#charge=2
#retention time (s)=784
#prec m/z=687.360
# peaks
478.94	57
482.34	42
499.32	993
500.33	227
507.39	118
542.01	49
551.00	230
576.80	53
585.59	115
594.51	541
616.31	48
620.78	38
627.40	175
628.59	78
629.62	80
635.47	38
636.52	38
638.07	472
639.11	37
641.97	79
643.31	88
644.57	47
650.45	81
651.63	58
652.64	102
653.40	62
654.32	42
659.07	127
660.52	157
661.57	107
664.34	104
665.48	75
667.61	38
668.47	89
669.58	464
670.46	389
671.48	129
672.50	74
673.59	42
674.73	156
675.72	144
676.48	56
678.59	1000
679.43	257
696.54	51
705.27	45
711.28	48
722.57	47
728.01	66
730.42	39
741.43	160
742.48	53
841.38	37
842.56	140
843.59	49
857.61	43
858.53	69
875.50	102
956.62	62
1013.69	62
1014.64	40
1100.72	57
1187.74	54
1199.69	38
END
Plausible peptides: {"VSSSGNTNKPINR": "99%"}
PTMs: none | Elemental formula: C55H96N20O21 | Theoretical neutral mass: 1372.7059 Da | Share of listed intensity explained: 55% | Bond coverage: 10 of 12 | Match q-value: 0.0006 | Neutral mass: 1372.705 Da | Residues the ladder does not order: P10-N12
Marked peaks: 482.34 (y4-NH3); 499.32 (y4); 500.33 (y4 isotope); 507.39 (y9++); 551.00 (y10++); 594.51 (y11++); 616.31 (b7-NH3); 627.40 (y5); 628.59 (y5 isotope); 638.07 (y12++); 678.59 (parent-H2O++); 741.43 (y6); 742.48 (y6 isotope); 842.56 (y7); 843.59 (y7 isotope); 875.50 (b9); 956.62 (y8); 1013.69 (y9); 1014.64 (y9 isotope); 1100.72 (y10); 1187.74 (y11); 1199.69 (b12)

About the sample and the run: The specimen is from Clostridioides difficile 050-P50-2011. The study examines how Clostridioides difficile adapts to iron limitation and what role the ferric uptake regulator Fur plays, using transcriptomics, proteomics and metabolomics. Wild type and a fur mutant were grown in minimal medium with low (0.2 µM) or high (15 µM) iron and harvested in exponential phase. Cells lysed by sonication in urea/thiourea/CHAPS buffer, acetone precipitation, SDS-PAGE with lanes cut into 10 slices, in-gel trypsin digestion; nanoLC (self-packed C18, 80 min acetic acid/acetonitrile gradient) on an Orbitrap Elite. Conditions of this sample: material: cells (cytoplasmic proteome); genotype: wild type; treatment: low iron; dose: 0.2 µM iron; time: exponential growth phase; medium: Clostridium difficile minimal medium (CDMM). enzyme=trypsin. MS2 spectra: CID, acquired on LTQ Orbitrap Elite. Fragments were measured at unit resolution, so match them within 0.5 m/z.